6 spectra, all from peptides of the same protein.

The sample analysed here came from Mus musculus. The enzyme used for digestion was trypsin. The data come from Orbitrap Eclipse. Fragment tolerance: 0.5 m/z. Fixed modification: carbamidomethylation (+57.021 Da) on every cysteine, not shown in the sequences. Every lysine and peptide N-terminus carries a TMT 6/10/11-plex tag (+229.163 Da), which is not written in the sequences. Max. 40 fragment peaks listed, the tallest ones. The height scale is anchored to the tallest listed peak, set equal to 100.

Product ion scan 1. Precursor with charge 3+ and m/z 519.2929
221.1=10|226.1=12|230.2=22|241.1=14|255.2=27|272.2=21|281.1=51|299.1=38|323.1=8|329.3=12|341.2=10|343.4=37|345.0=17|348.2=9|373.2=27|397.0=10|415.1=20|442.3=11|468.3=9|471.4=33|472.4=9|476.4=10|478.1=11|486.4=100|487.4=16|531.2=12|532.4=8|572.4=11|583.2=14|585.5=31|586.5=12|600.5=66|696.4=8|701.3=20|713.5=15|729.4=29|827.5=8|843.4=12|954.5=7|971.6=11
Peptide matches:
1. LQEENQVITPR - high
Annotated peaks: 255.2: y2-NH3+; 272.2: y2+; 343.4: b1+; 373.2: y3+; 468.3: y4-H2O+; 471.4: b2+; 472.4: b2+ iso1; 486.4: y4+; 487.4: y4+ iso1; 572.4: a3+; 585.5: y5+; 586.5: y5+ iso1; 600.5: b3+; 713.5: y6+; 729.4: b4+; 827.5: y7+; 843.4: b5+; 954.5: b6-NH3+; 971.6: b6+

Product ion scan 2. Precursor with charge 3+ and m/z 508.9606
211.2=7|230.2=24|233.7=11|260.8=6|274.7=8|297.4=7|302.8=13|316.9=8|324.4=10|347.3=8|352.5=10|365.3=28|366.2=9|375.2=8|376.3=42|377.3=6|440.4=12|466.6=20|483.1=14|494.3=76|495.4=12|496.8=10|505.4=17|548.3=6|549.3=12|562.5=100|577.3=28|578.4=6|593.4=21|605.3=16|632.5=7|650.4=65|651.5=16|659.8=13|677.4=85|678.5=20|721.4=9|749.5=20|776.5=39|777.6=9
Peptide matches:
1. TYVGVVDGEK - high
Annotated peaks: 375.2: b5++; 376.3: y1+; 377.3: y1+ iso1; 494.3: b2+; 495.4: b2+ iso1; 505.4: y2+; 562.5: y3+; 593.4: b3+; 632.5: b4-H2O+; 650.4: b4+; 651.5: b4+ iso1; 677.4: y4+; 678.5: y4+ iso1; 749.5: b5+; 776.5: y5+; 777.6: y5+ iso1

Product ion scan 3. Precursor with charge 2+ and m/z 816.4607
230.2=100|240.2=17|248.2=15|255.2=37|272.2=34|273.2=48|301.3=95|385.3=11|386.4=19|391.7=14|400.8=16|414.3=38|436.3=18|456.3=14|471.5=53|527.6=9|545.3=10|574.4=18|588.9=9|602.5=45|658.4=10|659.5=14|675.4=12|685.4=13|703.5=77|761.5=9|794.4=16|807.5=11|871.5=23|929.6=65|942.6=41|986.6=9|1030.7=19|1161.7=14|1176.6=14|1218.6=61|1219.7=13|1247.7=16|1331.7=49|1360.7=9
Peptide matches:
1. ALGMTPAAFSALPR - high
Annotated peaks: 255.2: y2-NH3+; 272.2: y2+; 273.2: a1+; 301.3: b1+; 385.3: y3+; 386.4: a2+; 414.3: b2+; 456.3: y4+; 471.5: b3+; 574.4: a4+; 602.5: b4+; 675.4: a5+; 685.4: b5-H2O+; 703.5: b5+; 761.5: y7+; 807.5: precursor-H2O++; 871.5: b7+; 929.6: y9+; 942.6: b8+; 1030.7: y10+; 1161.7: y11+; 1176.6: b10+; 1218.6: y12+; 1219.7: y12+ iso1; 1247.7: b11+; 1331.7: y13+; 1360.7: b12+

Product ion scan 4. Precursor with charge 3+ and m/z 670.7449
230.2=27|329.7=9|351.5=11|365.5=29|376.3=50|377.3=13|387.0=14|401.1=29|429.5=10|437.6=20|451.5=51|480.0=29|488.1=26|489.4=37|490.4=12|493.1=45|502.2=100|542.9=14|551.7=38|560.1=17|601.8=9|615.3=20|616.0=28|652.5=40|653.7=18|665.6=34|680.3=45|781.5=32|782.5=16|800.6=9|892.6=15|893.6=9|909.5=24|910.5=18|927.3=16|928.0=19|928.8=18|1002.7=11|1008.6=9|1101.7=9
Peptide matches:
1. KAAATTVQEYLK - high
Annotated peaks: 329.7: b2++; 365.5: b3++; 376.3: y1+; 377.3: y1+ iso1; 401.1: b4++; 451.5: b5++; 489.4: y2+; 490.4: y2+ iso1; 493.1: b6-H2O++; 502.2: b6++; 551.7: b7++; 615.3: b8++; 652.5: y3+; 653.7: y3+ iso1; 680.3: b9++; 781.5: y4+; 782.5: y4+ iso1; 800.6: b4+; 892.6: y5-NH3+; 893.6: y5-NH3+ iso1; 909.5: y5+; 910.5: y5+ iso1; 1002.7: b6+; 1008.6: y6+; 1101.7: b7+

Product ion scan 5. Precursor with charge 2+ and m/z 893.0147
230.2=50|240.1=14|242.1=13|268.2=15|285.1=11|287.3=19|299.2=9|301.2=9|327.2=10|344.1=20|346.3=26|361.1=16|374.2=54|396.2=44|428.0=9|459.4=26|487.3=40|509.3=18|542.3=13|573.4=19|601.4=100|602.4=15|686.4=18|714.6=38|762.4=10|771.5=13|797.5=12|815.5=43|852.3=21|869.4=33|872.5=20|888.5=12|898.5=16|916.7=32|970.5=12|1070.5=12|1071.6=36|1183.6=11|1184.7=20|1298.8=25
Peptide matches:
1. GSLNITTPGIQIWR - high
Annotated peaks: 287.3: b1+; 344.1: y2-NH3+; 346.3: a2+; 361.1: y2+; 374.2: b2+; 459.4: a3+; 487.3: b3+; 573.4: a4+; 601.4: b4+; 686.4: a5+; 714.6: b5+; 797.5: b6-H2O+; 815.5: b6+; 869.4: y7+; 888.5: a7+; 898.5: b7-H2O+; 916.7: b7+; 970.5: y8+; 1070.5: b9+; 1071.6: y9+; 1183.6: b10+; 1184.7: y10+; 1298.8: y11+

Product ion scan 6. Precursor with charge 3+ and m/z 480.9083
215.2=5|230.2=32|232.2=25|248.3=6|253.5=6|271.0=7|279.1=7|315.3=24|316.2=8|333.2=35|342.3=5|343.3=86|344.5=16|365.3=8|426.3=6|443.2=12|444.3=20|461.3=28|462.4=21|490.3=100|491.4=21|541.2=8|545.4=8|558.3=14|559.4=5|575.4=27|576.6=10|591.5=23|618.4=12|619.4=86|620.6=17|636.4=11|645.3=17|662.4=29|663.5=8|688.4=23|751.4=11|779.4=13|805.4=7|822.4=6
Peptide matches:
1. LFECSNQTGR - high
Annotated peaks: 215.2: y2-NH3+; 232.2: y2+; 315.3: a1+; 333.2: y3+; 343.3: b1+; 443.2: y4-H2O+; 444.3: y4-NH3+; 461.3: y4+; 490.3: b2+; 491.4: b2+ iso1; 558.3: y5-NH3+; 559.4: y5-NH3+ iso1; 575.4: y5+; 591.5: a3+; 619.4: b3+; 620.6: b3+ iso1; 645.3: y6-NH3+; 662.4: y6+; 663.5: y6+ iso1; 779.4: b4+; 805.4: y7-NH3+; 822.4: y7+

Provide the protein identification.
Villin-1 (Vil1, Q62468).

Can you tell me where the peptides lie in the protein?
GSLNITTPGIQIWR (10-23), TYVGVVDGEK (206-215), LQEENQVITPR (610-620), LFECSNQTGR (621-630), KAAATTVQEYLK (672-683), ALGMTPAAFSALPR (801-814).

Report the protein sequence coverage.
That is 71 of 827 residues, so 9%.